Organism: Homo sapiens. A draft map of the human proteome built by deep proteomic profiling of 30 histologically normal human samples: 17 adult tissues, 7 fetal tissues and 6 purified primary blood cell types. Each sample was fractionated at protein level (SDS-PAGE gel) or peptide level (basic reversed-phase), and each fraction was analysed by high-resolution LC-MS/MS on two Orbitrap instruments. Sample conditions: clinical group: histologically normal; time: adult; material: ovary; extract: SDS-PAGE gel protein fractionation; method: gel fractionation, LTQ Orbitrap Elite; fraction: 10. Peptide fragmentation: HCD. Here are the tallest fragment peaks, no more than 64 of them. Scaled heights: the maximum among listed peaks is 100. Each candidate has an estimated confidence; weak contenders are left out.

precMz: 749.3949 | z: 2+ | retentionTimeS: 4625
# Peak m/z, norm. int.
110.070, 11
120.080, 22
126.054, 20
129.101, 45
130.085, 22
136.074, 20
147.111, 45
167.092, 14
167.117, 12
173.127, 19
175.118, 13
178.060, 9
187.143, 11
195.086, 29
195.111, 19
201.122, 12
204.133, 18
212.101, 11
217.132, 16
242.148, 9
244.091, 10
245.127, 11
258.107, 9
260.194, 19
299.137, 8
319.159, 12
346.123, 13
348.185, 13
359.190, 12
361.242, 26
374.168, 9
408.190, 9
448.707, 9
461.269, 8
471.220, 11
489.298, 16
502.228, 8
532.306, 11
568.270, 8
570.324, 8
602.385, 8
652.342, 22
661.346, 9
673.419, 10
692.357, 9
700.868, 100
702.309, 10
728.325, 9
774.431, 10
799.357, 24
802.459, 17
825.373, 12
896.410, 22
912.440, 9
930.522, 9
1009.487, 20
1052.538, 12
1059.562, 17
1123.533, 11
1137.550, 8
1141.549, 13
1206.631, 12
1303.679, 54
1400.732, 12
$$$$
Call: PPPFEQEALQTLK
Est. probability: 0.90
Other contenders: none in contention
Mods: none
Error: -8.2 ppm
Explained intensity: 62%
Bonds covered: 12 of 12
From protein: RNA exonuclease 5 (REXO5, Q96IC2)
Location: 699-711
Measured neutral mass: 1496.775 Da
Residues the ladder does not order: none
Identified fragments: imm F 120.080, y1-H2O 129.101, y1-NH3 130.085, y1 147.111, a2 167.117, b2 195.111, internal PF-CO 217.132, internal LQ 242.148, internal PF 245.127, internal EQ 258.107, y2 260.194, y3 361.242, internal PFE 374.168, internal PPFE 471.220, y4 489.298, internal PFEQ 502.228, b5 568.270, y5 602.385, y11^2 652.342, y6 673.419, y12-NH3^2 692.357, y12^2 700.868, internal PFEQEA 702.309, y7 802.459, b7 825.373, b8 896.410, y8 930.522, b9 1009.487, y9 1059.562, b10 1137.550, y10 1206.631, y11 1303.679, y12 1400.732